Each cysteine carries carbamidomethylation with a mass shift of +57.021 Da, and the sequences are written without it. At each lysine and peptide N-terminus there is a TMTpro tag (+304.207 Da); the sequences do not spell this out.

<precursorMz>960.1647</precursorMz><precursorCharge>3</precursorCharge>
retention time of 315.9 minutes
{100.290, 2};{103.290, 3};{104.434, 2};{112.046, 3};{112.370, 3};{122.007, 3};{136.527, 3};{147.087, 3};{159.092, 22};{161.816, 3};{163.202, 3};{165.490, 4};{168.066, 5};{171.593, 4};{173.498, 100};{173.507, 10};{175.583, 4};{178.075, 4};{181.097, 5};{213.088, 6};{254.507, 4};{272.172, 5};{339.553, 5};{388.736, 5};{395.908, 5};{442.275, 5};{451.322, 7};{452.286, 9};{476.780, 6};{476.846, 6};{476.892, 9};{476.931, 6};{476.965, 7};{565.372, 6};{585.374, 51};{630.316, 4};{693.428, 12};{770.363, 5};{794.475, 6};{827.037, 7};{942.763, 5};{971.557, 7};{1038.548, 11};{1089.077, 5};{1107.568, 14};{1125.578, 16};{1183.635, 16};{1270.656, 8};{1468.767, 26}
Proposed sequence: FLQTEDSWVPTSPDTGLDPLTVR
P(correct): 0.99
Molecular formula: C123[13C]7H201N29[15N]2O42
Calculated mass: 2877.4721 Da
Intensity explained: 43%
Bonds covered: 10 of 22
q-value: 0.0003
Source protein: Ribonuclease P protein subunit p25-like protein (Rpp25l, Q99JH1)
Species: Mus musculus
Residues the ladder does not order: E5-D6, W8-V9, P10-S12, P13-D14, T15-D18, P19-R23
Ions assigned:
- 585.374: y5
- 971.557: y9
- 1183.635: y11 +PD
- 1468.767: y14 +PTS
- 452.286: b1 +F
- 565.372: b2 +L
- 693.428: b3 +Q
- 794.475: b4 +T
- 1038.548: b6 +ED
- 1125.578: b7 +S
- 1107.568: b7-H2O
- 213.088: internal PD
- 159.092: imm. W

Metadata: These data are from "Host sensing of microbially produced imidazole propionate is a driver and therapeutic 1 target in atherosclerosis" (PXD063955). Taxonomy: Mus musculus. The proteins had been digested by trypsin. Which instrument and fragmentation? Orbitrap Fusion and HCD.